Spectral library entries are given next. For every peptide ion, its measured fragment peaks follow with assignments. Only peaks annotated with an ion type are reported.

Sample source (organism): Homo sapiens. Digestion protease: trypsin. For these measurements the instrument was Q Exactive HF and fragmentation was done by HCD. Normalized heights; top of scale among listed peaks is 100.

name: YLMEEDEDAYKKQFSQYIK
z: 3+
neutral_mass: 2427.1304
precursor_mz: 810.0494
mz: [249.160,277.155,423.260,767.397,881.937,913.471,946.454,1001.976,1010.976,1041.565,1067.496,1076.504,1133.041,1169.657]
ab: [100,32,9,8,14,9,23,12,39,16,9,93,17,10]
assignment: ["a2","b2","y3","y6-H2O","y14^2+","y7","y15^2+","y16-H2O^2+","y16^2+","y8","y17-H2O^2+","y17^2+","y18^2+","y9"]
How sure: very high

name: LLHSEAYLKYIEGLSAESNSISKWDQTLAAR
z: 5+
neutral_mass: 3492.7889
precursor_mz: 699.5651
mz: [288.120,289.115,317.194,364.236,430.278,531.327,544.799,579.308,588.316,644.850,651.346,659.389,666.368,688.372,736.387,736.888,745.395,759.408,774.414,780.400,788.908,814.416,815.944,844.430,844.928,850.469,850.957,853.436,859.456,880.447,886.479,888.949,927.497,932.468,960.491,1088.585,1175.617]
ab: [13,16,39,21,26,38,15,13,58,39,25,32,15,54,14,18,48,48,47,34,63,44,23,23,32,30,22,35,21,12,15,19,53,20,100,15,45]
assignment: ["int SEA","int SNS","y3","b3","y4","y5","y9^2+","y10-H2O^2+","y10^2+","y11^2+","b6","y6","b11^2+","y12^2+","y13-H2O^2+","y13-NH3^2+","y13^2+","b13^2+","y7","y14-NH3^2+","y14^2+","b7","b14^2+","y15-H2O^2+","y15-NH3^2+","b15-H2O^2+","b15-NH3^2+","y15^2+","b15^2+","y16-NH3^2+","b16-NH3^2+","y16^2+","b8","y17^2+","y8","y9","y10"]
How sure: very high

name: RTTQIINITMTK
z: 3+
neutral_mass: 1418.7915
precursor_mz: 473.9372
mz: [101.072,129.103,147.114,244.137,248.160,379.199,480.248,487.257,572.350,593.336,600.346,707.376,820.459]
ab: [17,40,14,11,25,19,29,79,58,24,100,63,14]
assignment: ["immonium Q","y1-H2O","y1","b4^2+","y2","y3","y4","b4","a5","y5","b5","y6","y7"]
How sure: very high